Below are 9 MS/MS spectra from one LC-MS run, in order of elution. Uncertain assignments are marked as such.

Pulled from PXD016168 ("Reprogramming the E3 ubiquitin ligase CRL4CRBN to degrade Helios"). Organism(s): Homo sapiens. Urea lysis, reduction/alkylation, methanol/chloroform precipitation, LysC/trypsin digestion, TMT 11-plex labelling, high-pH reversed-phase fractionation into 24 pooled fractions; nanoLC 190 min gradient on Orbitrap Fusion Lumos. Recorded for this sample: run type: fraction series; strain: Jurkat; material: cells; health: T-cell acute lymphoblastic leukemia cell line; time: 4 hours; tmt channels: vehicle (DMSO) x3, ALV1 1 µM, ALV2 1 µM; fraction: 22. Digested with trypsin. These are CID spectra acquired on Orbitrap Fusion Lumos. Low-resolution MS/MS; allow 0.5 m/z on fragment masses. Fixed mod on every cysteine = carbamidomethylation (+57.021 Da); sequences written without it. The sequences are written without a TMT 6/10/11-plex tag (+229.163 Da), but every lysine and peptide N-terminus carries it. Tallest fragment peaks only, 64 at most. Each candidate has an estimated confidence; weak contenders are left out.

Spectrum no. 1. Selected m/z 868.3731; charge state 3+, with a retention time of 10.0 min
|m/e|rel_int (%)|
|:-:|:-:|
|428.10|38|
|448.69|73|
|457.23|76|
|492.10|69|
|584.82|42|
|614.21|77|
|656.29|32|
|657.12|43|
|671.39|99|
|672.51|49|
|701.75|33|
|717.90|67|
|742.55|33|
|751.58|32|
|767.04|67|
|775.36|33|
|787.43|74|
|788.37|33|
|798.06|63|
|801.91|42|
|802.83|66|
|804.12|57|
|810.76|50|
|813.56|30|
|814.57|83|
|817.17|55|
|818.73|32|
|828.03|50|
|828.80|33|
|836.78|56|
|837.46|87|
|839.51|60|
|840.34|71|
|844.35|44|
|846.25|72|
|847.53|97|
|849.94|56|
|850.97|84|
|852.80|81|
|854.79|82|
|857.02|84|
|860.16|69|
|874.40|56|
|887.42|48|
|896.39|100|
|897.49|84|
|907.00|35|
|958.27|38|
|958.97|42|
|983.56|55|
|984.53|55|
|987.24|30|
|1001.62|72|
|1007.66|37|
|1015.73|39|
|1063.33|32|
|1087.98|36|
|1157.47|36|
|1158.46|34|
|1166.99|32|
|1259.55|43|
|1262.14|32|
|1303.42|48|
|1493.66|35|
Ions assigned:
y8: 614.21
y9 +G: 671.39
y10 +A: 742.55
y11 +P: 839.51
y12 +G: 896.39
y13 +S: 983.56
y16++ +GGA: 584.82
b9: 887.42
b16++: 775.36
b17++ +A: 810.76
b18++ +S: 854.79
y24++ or b10: 1001.62
y9 M+1: 672.51
Peptide: SGGGGGGNNNGGCCGGASGPAGGGGGGGPR
Match confidence: 0.90

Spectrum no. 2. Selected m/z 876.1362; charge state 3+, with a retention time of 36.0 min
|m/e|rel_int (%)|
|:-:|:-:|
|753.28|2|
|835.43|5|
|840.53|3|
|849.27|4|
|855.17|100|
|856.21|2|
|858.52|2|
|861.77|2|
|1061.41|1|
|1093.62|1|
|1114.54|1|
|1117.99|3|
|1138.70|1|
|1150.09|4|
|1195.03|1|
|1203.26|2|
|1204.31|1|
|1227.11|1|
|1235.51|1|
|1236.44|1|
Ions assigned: nothing assigned
Peptide: VANTSTQTM(ox)GPRPAAAAAAATPAVR
Match confidence: 0.60

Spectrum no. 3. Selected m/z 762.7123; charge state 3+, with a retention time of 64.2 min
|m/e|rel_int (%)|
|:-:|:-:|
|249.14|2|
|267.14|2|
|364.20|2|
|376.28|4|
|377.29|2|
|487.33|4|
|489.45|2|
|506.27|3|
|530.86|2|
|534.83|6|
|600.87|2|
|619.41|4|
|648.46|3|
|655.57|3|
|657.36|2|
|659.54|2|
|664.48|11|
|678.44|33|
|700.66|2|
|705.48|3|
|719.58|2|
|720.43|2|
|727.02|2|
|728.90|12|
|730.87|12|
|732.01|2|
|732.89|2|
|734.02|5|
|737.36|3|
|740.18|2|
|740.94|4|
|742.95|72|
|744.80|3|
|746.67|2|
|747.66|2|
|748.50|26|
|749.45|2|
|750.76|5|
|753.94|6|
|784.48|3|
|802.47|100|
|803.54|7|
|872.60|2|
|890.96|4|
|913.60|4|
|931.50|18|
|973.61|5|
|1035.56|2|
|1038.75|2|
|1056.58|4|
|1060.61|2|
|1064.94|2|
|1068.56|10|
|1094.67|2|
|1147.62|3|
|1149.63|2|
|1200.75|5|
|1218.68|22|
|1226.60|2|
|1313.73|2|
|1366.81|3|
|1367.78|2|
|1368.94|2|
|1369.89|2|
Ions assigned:
y7: 705.48
y8 +P: 802.47
y9 +E: 931.50
y10 +H: 1068.56
y10++: 534.83
y12 +SA: 1226.60
y13 +S: 1313.73
y13++: 657.36
y17++: 890.96
b2 +FE: 506.27
b3 +I: 619.41
b4 +E: 748.50
b6 +PQ: 973.61
b7 +S: 1060.61
b8 +S: 1147.62
b9 +A: 1218.68
b10++ +H: 678.44
b11++ +E: 742.95
b18++: 1056.58
y8-H2O: 784.48
b9-H2O: 1200.75
b9-H2O++: 600.87
b11-H2O++: 734.02
b4 M+1: 749.45
y8 M+1: 803.54
Peptide: FEIEPQSSAHEPGGSLSER
Match confidence: 0.99

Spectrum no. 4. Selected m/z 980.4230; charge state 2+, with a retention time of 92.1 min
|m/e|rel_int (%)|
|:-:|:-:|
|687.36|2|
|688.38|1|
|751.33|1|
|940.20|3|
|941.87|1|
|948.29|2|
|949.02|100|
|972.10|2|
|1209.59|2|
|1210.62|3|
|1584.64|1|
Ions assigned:
y12: 1209.59
b5: 751.33
Peptide: M(ox)GGMEGPFGGGMENMGR
Match confidence: 0.40
Alternative assignments: MGGM(ox)EGPFGGGMENMGR (prob. 0.20)
The doubt is over which residue is modified.

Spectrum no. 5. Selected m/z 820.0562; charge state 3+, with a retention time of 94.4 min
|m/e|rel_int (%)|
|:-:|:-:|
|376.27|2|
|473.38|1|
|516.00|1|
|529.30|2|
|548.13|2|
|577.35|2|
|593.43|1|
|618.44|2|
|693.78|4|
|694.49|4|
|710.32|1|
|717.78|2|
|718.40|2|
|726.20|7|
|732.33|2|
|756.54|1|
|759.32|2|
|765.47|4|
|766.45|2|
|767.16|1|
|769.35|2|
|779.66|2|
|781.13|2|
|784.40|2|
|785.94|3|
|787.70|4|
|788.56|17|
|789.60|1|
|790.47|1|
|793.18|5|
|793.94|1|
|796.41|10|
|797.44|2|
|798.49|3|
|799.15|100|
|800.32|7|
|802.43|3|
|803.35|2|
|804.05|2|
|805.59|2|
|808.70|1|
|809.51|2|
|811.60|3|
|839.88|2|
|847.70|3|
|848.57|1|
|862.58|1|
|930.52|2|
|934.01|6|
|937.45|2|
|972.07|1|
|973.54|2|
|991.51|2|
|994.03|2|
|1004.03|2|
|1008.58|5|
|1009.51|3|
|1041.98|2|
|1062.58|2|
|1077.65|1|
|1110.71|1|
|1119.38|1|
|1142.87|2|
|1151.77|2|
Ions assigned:
y6: 765.47
y8 +QD: 1008.58
b10++: 726.20
b12++ +QD: 847.70
y6 M+1: 766.45
y8 M+1: 1009.51
Peptide: M(ox)TDTERDQIDQDAQIFMR
Match confidence: 0.90

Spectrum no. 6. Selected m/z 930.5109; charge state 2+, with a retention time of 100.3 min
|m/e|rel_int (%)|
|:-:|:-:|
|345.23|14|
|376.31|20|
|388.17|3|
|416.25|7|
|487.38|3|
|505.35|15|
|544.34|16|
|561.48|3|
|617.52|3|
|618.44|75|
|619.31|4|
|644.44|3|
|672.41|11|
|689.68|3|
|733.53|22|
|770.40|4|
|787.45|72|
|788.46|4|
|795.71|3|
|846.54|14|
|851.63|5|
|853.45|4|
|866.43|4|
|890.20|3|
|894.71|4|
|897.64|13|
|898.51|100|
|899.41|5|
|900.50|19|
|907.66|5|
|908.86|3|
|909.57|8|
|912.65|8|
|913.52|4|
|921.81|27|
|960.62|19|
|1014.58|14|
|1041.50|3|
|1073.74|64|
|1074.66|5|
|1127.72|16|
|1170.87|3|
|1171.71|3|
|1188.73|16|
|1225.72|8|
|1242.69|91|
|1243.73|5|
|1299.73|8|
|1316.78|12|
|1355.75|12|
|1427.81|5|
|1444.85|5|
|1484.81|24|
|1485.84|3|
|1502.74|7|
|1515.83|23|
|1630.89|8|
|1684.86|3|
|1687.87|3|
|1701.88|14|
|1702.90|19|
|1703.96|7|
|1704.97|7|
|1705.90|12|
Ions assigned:
y1 +K: 376.31
y2 +E: 505.35
y3 +I: 618.44
y4 +D: 733.53
y5 +L: 846.54
y6 +N: 960.62
y7 +L: 1073.74
y8 +D: 1188.73
y9 +Q: 1316.78
y10 +Q: 1444.85
y11 +A: 1515.83
b1 +D: 345.23
b2 +A: 416.25
b3 +Q: 544.34
b4 +Q: 672.41
b5 +D: 787.45
b6 +L: 900.50
b7 +N: 1014.58
b8 +L: 1127.72
b9 +D: 1242.69
b10 +I: 1355.75
b11 +E: 1484.81
y2-H2O: 487.38
y8-NH3: 1171.71
y9-NH3: 1299.73
y10-NH3: 1427.81
b5-NH3: 770.40
b9-NH3: 1225.72
a2: 388.17
a4: 644.44
precursor-H2O++: 921.81
y3 M+1: 619.31
b5 M+1: 788.46
y7 M+1: 1074.66
b9 M+1: 1243.73
b11 M+1: 1485.84
Peptide: DAQQDLNLDIEK
Match confidence: 0.99

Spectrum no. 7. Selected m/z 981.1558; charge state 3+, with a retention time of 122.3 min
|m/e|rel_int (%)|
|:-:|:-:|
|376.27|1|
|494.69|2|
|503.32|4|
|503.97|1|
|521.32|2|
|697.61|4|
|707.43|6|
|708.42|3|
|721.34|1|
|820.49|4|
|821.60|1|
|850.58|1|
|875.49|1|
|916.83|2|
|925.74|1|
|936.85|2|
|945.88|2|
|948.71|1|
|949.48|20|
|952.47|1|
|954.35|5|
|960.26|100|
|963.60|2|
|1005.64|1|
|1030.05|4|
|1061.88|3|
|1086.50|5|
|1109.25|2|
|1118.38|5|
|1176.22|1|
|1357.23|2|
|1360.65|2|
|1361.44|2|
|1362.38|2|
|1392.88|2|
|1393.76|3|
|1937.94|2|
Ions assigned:
y10: 1393.76
y10++: 697.61
y16++: 1061.88
y17++ +I: 1118.38
b2 +YQ: 521.32
b4 +AD: 707.43
b5 +I: 820.49
b15-H2O++: 960.26
b4 M+1: 708.42
b5 M+1: 821.60
Peptide: YQADIPEM(ox)LLEGESDEREQSK
Match confidence: 0.90

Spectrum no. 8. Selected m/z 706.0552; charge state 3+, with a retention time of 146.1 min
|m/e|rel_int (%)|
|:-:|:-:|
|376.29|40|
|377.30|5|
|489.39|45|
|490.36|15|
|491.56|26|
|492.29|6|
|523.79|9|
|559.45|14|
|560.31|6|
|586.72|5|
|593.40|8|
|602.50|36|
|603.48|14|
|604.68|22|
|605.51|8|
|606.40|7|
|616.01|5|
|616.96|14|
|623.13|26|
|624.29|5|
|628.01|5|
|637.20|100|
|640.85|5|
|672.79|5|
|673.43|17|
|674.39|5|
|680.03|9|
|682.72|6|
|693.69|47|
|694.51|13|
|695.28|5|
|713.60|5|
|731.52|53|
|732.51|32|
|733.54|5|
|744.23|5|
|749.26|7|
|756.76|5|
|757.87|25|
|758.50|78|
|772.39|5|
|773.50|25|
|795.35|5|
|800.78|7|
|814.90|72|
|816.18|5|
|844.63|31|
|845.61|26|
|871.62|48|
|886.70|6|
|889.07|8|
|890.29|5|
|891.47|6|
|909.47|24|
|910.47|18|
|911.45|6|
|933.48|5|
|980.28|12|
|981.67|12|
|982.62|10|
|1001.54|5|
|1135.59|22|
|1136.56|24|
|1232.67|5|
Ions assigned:
y1 +K: 376.29
y2 +L: 489.39
y3 +I: 602.50
y4 +E: 731.52
y5 +L: 844.63
y6 +H: 981.67
y6++: 491.56
y8++ +PE: 604.68
y13++: 886.70
b2 +DF: 492.29
b5 +MAT: 795.35
b6 +N: 909.47
b8 +PE: 1135.59
b9++ +H: 637.20
b10++ +L: 693.69
b11++ +E: 757.87
b12++ +I: 814.90
y4-H2O: 713.60
b6-H2O: 891.47
b8-H2O++: 559.45
y1 M+1: 377.30
y2 M+1: 490.36
y3 M+1: 603.48
y4 M+1: 732.51
b6 M+1: 910.47
Peptide: DFMATNPEHLEILK
Match confidence: 0.99

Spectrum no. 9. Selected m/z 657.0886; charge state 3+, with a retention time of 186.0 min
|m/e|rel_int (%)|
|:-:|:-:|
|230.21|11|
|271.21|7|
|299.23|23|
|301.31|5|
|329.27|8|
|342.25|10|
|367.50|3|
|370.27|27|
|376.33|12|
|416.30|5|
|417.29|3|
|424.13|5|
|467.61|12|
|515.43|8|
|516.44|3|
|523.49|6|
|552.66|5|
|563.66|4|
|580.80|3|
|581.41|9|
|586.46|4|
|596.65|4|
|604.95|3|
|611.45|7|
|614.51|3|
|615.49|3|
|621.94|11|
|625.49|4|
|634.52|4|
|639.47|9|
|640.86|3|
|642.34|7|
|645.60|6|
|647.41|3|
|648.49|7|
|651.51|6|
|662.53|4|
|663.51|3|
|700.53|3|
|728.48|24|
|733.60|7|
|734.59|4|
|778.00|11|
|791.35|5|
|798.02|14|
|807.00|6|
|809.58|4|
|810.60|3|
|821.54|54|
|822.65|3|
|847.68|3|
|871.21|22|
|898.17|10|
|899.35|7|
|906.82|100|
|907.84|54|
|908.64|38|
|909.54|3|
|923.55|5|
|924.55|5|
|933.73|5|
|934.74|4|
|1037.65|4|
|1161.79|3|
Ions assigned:
y1 +K: 376.33
y2 +K: 733.60
y4 +SI: 933.73
y4++: 467.61
y6++ +GL: 552.66
b1 +V: 329.27
b2 +S: 416.30
b3 +V: 515.43
b4 +F: 662.53
b5 +F: 809.58
b7 +GG: 923.55
a1: 301.31
b3 M+1: 516.44
y2 M+1: 734.59
Peptide: VSVFFGGLSIKK
Match confidence: 0.90